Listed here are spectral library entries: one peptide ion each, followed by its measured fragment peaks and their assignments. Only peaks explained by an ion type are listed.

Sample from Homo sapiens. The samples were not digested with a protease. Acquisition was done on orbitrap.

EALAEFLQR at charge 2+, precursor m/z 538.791
84.046 3 imm. E-H2O
86.097 77 imm. L/I
102.055 6 a1+
120.081 9 imm. F
157.134 11 int. AL-CO
173.093 22 a2+
175.119 14 y1+
183.077 10 b2-H2O+
185.129 10 int. AL
201.087 42 b2+
286.152 4 y2-NH3+
296.161 27 b3-H2O+
303.178 9 y2+
314.172 10 b3+
367.199 10 b4-H2O+
416.263 18 y3+
496.241 3 b5-H2O+
563.331 62 y4+
674.367 7 y5-H2O+
692.374 77 y5+
763.410 100 y6+
876.497 41 y7+
Conf.: firm, 99%

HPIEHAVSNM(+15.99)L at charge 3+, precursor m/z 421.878
102.056 10 imm. E
110.072 100 imm. H
132.102 9 y1+
307.657 15 b5++
437.214 19 int. EHAV
477.245 9 b4+
685.343 40 b6+
784.414 25 b7+
853.433 20 b8-H2O+
871.444 17 b8+
967.474 29 b9-H2O+
985.485 24 b9+
Conf.: firm, 99%

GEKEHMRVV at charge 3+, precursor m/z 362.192
84.045 23 imm. E-H2O
84.081 100 imm. K-NH3
102.056 31 imm. E
110.072 42 imm. H
118.087 15 y1+
159.077 47 a2+
187.072 8 b2+
321.183 19 y5++
373.255 18 y3+
426.199 8 b4-H2O+
441.240 8 y7-NH3++
504.296 58 y4+
505.272 16 y8-H2O++
641.353 31 y5+
770.393 27 y6+
898.497 59 y7+
1009.529 65 y8-H2O+
Conf.: firm, 99%

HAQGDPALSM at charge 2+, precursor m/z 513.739
86.097 100 imm. L/I
104.054 12 imm. M
110.072 13 imm. H
150.059 53 y1+
173.129 5 int. LS-CO
201.124 7 int. LS
209.105 13 b2+
219.080 6 y2-H2O+
237.091 69 y2+
319.151 6 b3-H2O+
509.212 49 b5+
606.262 30 b6+
649.307 7 a7+
677.302 94 b7+
790.386 32 b8+
Conf.: firm, 99%